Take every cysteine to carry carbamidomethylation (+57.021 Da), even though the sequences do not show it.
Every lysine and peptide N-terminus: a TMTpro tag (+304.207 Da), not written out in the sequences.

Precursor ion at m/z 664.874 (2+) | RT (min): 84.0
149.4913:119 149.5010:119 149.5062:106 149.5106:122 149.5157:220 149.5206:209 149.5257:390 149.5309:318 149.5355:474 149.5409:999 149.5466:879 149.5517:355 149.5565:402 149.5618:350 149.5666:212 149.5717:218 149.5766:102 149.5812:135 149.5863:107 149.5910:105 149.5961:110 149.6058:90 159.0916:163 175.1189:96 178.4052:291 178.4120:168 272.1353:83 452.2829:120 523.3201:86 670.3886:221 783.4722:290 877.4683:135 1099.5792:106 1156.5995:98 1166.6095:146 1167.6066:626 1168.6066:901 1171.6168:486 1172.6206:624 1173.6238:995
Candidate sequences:
1) FAFLWAGGR - 0.80
2) something unlisted - 0.20
Identified fragments:
y1: 175.1189
y8: 877.4683
b1: 452.2829
b2: 523.3201
b3: 670.3886
b4: 783.4722
y3-NH3: 272.1353
immonium W: 159.0916

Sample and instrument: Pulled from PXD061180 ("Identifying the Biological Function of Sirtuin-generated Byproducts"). Taxonomy: Homo sapiens. Recorded for this sample: strain: HCT116; material: cell lysate; extract: soluble fraction after 48-58 °C heat gradient; multiplexed treatments: water control, O-acetyl-ADP-ribose, ADP-ribose, nicotinamide, NAD, AMP (1 mM each). The sample was digested using trypsin. Spectra were acquired by HCD fragmentation; the instrument was Orbitrap Fusion Lumos.